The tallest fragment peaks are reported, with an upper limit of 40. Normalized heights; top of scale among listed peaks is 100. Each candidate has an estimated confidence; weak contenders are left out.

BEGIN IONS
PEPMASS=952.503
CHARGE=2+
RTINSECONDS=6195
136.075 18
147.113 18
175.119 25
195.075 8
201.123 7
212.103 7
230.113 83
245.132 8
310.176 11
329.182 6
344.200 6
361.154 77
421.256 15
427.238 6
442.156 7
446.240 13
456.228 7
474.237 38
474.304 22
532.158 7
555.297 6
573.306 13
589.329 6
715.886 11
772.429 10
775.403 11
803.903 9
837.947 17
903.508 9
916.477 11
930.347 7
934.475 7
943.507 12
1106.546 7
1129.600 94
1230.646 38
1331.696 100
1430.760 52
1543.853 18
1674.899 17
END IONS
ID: TQMLVTTPEKWDVVTR (confidence 99%)
Calculated mass: 1902.9873 Da | Bonds covered: 11 of 15 | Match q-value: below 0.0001 | Observed mass: 1902.991 Da | Order taken from the database: T1-Q2, P8-E9, V13-T15
Peak annotations: 175.12 -> y1; 474.30 -> y4; 589.33 -> y5; 903.51 -> y7; 1230.65 -> y10; 1331.70 -> y11; 1430.76 -> y12; 715.89 -> y12++; 1543.85 -> y13; 772.43 -> y13++; 1674.90 -> y14; 837.95 -> y14++; 230.11 -> b2; 361.15 -> b3; 474.24 -> b4; 573.31 -> b5; 775.40 -> b7; 1129.60 -> b10; 212.10 -> b2-H2O; 456.23 -> b4-H2O; 555.30 -> b5-H2O; 446.24 -> a4; 201.12 -> internal-VT; 245.13 -> internal-ML; 344.20 -> internal-MLV

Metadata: Species in the dataset: Homo sapiens and Mus musculus. Enzyme: trypsin. Data acquired on Q Exactive.